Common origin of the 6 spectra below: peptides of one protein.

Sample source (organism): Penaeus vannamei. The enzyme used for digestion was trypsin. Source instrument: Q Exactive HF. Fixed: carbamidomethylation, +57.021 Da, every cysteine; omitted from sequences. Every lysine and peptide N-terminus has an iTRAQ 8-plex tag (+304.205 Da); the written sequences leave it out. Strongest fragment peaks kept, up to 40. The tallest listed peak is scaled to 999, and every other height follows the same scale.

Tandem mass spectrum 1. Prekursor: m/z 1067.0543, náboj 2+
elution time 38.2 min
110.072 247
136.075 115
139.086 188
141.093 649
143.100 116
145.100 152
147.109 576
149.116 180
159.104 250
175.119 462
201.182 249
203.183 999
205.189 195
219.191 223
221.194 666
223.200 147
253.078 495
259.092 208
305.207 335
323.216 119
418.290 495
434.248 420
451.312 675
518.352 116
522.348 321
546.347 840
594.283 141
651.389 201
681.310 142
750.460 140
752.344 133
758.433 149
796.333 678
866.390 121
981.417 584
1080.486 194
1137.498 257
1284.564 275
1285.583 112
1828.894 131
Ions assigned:
m/z 451.312: y1
m/z 522.348: y2
m/z 651.389: y3
m/z 750.460: y4
m/z 434.248: b1
m/z 594.283: b2
m/z 681.310: b3
m/z 752.344: b4
m/z 866.390: b5
m/z 981.417: b6
m/z 1080.486: b7
m/z 1137.498: b8
m/z 1284.564: b9
m/z 305.207: cleaved tag
Proposed sequence: ECSANDVGFVVEAK
Chance of being right: 0.99

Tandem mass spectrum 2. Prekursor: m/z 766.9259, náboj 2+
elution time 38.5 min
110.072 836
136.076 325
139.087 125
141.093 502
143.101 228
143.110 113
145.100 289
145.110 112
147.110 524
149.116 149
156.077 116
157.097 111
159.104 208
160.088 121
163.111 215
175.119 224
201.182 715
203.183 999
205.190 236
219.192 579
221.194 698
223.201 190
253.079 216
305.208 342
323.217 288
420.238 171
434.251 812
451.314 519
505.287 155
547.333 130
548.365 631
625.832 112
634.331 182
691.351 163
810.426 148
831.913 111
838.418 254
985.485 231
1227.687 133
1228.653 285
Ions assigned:
m/z 451.314: y1
m/z 548.365: y2
m/z 434.251: b1
m/z 505.287: b2
m/z 634.331: b3
m/z 691.351: b4
m/z 838.418: b5
m/z 985.485: b6
m/z 810.426: a5
m/z 305.208: cleaved tag
Proposed sequence: EAEGFFPK
Chance of being right: 0.99

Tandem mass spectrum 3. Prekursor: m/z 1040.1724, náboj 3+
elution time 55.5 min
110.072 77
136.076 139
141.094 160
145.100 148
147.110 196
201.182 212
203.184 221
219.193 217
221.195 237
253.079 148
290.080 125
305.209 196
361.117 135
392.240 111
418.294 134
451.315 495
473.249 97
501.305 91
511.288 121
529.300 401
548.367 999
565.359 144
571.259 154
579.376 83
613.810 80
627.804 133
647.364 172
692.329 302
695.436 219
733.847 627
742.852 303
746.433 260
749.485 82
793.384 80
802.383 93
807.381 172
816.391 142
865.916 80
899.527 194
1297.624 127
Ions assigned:
m/z 451.315: y1
m/z 548.367: y2
m/z 695.436: y3
m/z 899.527: y5
m/z 392.240: b1
m/z 529.300: b2
m/z 571.259: b7^2+
m/z 627.804: b8^2+
m/z 692.329: b9^2+
m/z 742.852: b10^2+
m/z 816.391: b11^2+
m/z 865.916: b12^2+
m/z 511.288: b2-H2O
m/z 733.847: b10-H2O^2+
m/z 807.381: b11-H2O^2+
m/z 501.305: a2
m/z 290.080: EC internal
m/z 361.117: CEA internal
m/z 110.072: imm(H)
m/z 305.209: cleaved tag
Proposed sequence: SHPPEECIETFVCEAEGFFPK
Chance of being right: 0.99

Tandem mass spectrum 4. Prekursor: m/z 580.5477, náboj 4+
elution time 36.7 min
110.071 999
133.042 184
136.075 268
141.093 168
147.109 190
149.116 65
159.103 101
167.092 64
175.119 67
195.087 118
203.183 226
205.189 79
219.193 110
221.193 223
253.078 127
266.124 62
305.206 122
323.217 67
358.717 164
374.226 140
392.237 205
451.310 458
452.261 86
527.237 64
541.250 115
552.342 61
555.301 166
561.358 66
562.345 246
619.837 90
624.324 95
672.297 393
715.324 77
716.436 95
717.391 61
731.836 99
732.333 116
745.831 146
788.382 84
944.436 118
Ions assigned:
m/z 451.310: y1
m/z 716.436: y3
m/z 358.717: y3^2+
m/z 619.837: y7^2+
m/z 392.237: b1
m/z 555.301: b2
m/z 715.324: b3
m/z 944.436: b6
m/z 541.250: b7^2+
m/z 672.297: b9^2+
m/z 745.831: b10^2+
m/z 561.358: y2-H2O
m/z 562.345: y2-NH3
m/z 167.092: GH-CO internal
m/z 195.087: GH internal
m/z 266.124: HQ internal
m/z 110.071: imm(H)
m/z 133.042: imm(C(cam))
m/z 136.075: imm(Y)
Proposed sequence: SYCTAGHFDFLHQK
Chance of being right: 0.99

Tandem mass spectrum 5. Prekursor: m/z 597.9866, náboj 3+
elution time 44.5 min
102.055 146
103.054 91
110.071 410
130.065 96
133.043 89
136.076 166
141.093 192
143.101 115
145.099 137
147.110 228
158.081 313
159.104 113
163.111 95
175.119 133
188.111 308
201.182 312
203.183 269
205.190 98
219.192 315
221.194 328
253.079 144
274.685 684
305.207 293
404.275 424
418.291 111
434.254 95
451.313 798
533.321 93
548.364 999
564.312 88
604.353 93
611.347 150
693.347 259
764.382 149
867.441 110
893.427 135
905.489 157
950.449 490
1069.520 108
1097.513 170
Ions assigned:
m/z 451.313: y1
m/z 548.364: y2
m/z 274.685: y2^2+
m/z 404.275: b1
m/z 564.312: b2
m/z 693.347: b3
m/z 764.382: b4
m/z 893.427: b5
m/z 950.449: b6
m/z 1097.513: b7
m/z 1069.520: a7
m/z 102.055: imm(E)
m/z 133.043: imm(C(cam))
m/z 305.207: cleaved tag
Proposed sequence: VCEAEGFFPK
Chance of being right: 0.99

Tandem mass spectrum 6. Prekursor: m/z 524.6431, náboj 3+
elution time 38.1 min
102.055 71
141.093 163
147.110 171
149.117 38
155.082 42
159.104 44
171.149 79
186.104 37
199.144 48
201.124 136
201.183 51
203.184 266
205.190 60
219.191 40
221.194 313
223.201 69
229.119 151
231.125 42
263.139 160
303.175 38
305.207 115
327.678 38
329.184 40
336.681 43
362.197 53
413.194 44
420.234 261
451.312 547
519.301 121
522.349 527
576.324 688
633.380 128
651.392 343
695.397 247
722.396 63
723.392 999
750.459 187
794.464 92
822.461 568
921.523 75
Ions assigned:
m/z 451.312: y1
m/z 522.349: y2
m/z 651.392: y3
m/z 750.459: y4
m/z 420.234: b1
m/z 519.301: b2
m/z 576.324: b3
m/z 723.392: b4
m/z 822.461: b5
m/z 921.523: b6
m/z 633.380: y3-H2O
m/z 695.397: a4
m/z 794.464: a5
m/z 102.055: imm(E)
m/z 305.207: cleaved tag
Proposed sequence: DVGFVVEAK
Chance of being right: 0.99

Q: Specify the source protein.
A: Peritrophin-44-like protein (C7M84_000706, A0A423TVS6).

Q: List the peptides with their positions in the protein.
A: SYCTAGHFDFLHQK (185-198), SHPPEECIETFVCEAEGFFPK (211-231), VCEAEGFFPK (222-231), EAEGFFPK (224-231), ECSANDVGFVVEAK (242-255), DVGFVVEAK (247-255).

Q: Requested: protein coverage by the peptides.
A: They cover 18% of the protein, 49 of its 280 residues.